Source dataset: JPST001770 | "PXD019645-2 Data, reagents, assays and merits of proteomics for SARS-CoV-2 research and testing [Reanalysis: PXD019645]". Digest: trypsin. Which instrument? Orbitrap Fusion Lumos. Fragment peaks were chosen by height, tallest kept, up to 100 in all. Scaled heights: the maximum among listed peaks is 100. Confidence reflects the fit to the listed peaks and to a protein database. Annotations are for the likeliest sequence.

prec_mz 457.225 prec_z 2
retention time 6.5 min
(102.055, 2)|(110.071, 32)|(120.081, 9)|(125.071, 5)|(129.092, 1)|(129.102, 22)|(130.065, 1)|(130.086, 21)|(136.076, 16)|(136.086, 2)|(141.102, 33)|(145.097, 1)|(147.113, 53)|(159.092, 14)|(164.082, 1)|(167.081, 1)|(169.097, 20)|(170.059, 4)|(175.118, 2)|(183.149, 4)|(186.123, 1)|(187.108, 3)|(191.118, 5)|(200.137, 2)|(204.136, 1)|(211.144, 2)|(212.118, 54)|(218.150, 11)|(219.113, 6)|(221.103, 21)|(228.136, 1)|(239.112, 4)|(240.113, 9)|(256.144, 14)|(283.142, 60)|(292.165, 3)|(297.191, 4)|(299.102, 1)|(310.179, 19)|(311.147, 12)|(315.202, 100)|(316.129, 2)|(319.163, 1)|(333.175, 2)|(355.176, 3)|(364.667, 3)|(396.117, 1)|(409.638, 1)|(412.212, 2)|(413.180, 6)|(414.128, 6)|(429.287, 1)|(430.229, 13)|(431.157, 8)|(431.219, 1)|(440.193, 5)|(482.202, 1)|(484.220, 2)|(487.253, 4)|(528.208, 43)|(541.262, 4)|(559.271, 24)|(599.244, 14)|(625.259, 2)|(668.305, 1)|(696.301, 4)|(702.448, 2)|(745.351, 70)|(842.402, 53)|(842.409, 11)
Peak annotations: 147.113 y1 | 218.150 y2 | 315.202 y3 | 430.229 y4 | 559.271 y5 | 745.351 y6 | 842.402 y7 | 169.097 b2 | 355.176 b3 | 484.220 b4 | 599.244 b5 | 696.301 b6 | 129.102 y1-H2O | 130.086 y1-NH3 | 200.137 y2-H2O | 297.191 y3-H2O | 541.262 y5-H2O | 364.667 y6-NH3++ | 141.102 a2 | 668.305 a6 | 316.129 internal WE | 413.180 internal PWE | 431.157 internal WED | 528.208 internal PWED | 625.259 internal PWEDP | 102.055 imm. E | 159.092 imm. W
Ranked matches:
* APWEDPAK, near certain, 99%
Formula: C42H60N10O13
Bonds covered: 7 of 7
Residues whose order the peaks leave open: none